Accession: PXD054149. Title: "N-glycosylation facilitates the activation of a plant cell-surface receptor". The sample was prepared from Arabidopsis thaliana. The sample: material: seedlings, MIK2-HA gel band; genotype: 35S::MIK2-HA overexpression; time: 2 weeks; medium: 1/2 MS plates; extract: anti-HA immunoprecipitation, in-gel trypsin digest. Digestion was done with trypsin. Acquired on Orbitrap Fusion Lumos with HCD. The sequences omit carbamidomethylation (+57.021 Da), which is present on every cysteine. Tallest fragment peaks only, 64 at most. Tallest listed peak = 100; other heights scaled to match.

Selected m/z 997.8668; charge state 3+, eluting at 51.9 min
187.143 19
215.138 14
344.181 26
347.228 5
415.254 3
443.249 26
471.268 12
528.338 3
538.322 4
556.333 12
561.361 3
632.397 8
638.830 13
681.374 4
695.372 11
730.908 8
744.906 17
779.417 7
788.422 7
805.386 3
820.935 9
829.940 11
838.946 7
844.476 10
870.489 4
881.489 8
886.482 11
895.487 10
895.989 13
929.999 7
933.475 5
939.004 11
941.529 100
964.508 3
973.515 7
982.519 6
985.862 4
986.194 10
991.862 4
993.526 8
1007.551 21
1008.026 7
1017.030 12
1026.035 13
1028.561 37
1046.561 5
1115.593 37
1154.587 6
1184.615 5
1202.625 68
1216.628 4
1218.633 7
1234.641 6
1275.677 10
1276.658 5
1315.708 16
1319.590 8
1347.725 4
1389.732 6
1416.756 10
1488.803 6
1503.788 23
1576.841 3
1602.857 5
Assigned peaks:
- y(3), 347.23
- y(5), 561.36
- y(6), 632.40
- y(8), 844.48
- y(9), 941.53
- y(9)^2+, 471.27
- y(10), 1028.56
- y(11), 1115.59
- y(12), 1202.63
- y(13), 1315.71
- y(14), 1416.76
- y(15), 1503.79
- y(16), 1602.86
- y(23)^2+, 1154.59
- y(24)^2+, 1218.63
- b(2), 215.14
- b(3), 344.18
- b(4), 443.25
- b(5), 556.33
- b(8), 870.49
- b(9), 1007.55
- b(12), 1276.66
- b(12)^2+, 638.83
- b(13), 1389.73
- b(13)^2+, 695.37
- b(14), 1488.80
- b(14)^2+, 744.91
- b(15)^2+, 788.42
- b(16)^2+, 838.95
- b(17)^2+, 895.49
- b(18)^2+, 939.00
- b(19)^2+, 982.52
- b(20)^2+, 1026.04
- y(12)-H2O, 1184.62
- b(5)-H2O, 538.32
- b(15)-H2O^2+, 779.42
- b(16)-H2O^2+, 829.94
- b(17)-H2O^2+, 886.48
- b(18)-H2O^2+, 930.00
- b(19)-H2O^2+, 973.52
- b(20)-H2O^2+, 1017.03
- a(2), 187.14
- a(4), 415.25
- a(5), 528.34
- p-H2O^3+, 991.86
- b(17)^2+ isotope, 895.99
Peptide matches: {"TLEVIKGEHPGDLVSTLSSSPPDATLSLK": 0.99}
Modified residues: none
Elemental formula: C131H219N33O46
Theoretical neutral mass: 2990.5812 Da
Precursor mass error: -0.9 ppm
Bond coverage: 20 of 28
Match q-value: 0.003
Termini: one end was not made by the enzyme